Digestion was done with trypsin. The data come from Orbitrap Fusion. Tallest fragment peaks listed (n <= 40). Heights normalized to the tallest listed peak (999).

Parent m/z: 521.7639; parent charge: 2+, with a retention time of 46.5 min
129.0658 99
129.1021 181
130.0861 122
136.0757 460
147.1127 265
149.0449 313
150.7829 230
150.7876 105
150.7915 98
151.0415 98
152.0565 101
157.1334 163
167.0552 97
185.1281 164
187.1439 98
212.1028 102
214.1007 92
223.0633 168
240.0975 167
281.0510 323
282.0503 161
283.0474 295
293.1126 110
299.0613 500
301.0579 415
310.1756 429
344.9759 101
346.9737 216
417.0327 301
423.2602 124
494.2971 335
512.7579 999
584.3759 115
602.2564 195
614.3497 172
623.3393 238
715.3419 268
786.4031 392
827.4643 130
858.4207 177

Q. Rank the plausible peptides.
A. QQYEALYK 99%

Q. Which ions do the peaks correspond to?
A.
* 512.7579 = prec-18(2+)
* 136.0757 = imm(Y)
* 310.1756 = y2
* 786.4031 = y6
* 494.2971 = y4
* 715.3419 = b6-18
* 147.1127 = y1
* 623.3393 = y5
* 602.2564 = b5-18
* 129.1021 = y1-18
* 240.0975 = b2-17
* 185.1281 = int(AL)
* 157.1334 = int(AL-28)
* 423.2602 = y3
* 130.0861 = y1-17
* 293.1126 = int(YE)

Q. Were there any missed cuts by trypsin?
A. None present.

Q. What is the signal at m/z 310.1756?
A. Ion y2 is the peak at m/z 310.1756: the last 2 residues (YK), charge 1+.